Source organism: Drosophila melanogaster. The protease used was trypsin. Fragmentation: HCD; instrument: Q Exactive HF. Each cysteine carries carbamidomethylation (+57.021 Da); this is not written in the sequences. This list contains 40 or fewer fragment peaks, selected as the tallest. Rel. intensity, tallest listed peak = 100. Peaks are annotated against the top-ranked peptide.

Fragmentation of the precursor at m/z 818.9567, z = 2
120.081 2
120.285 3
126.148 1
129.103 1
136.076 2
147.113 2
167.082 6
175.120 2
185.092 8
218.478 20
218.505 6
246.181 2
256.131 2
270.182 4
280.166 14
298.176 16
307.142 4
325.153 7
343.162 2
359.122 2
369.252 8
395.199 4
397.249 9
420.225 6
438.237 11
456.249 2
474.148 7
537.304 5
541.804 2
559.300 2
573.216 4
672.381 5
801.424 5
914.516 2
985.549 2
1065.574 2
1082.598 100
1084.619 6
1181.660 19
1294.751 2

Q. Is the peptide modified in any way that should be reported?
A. No, nothing to report.

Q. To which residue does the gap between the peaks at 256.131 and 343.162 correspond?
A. The spacing of 87.031 matches serine (S), whose residue mass is 87.032.

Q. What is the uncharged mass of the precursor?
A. 1635.899 Da, where the mass equals 2 times (m/z − 1.00728).

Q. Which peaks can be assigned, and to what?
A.
| m/z | ion |
|---|---|
| 175.12 | y1 +R |
| 559.30 | y5 |
| 672.38 | y6 +L |
| 801.42 | y7 +E |
| 914.52 | y8 +L |
| 985.55 | y9 +A |
| 1082.60 | y10 +P |
| 541.80 | y10^2+ |
| 1181.66 | y11 +V |
| 1294.75 | y12 +I |
| 256.13 | b3 +SAP |
| 343.16 | b4 +S |
| 456.25 | b5 +I |
| 1065.57 | y10-17 |
| 325.15 | b4-18 |
| 438.24 | b5-18 |
| 537.30 | b6-18 |
| 167.08 | PS-18 internal |
| 185.09 | PS internal |
| 280.17 | PSI-18 internal |
| 298.18 | PSI internal |
| 397.25 | PSIV internal |

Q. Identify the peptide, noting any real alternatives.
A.
1. SAPSIVPALELANAQR - 0.98

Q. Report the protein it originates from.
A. 60 kDa heat shock protein homolog 2, mitochondrial (Hsp60C, Q9VMN5), residues 253 to 268.

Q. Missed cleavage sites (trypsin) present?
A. No, none.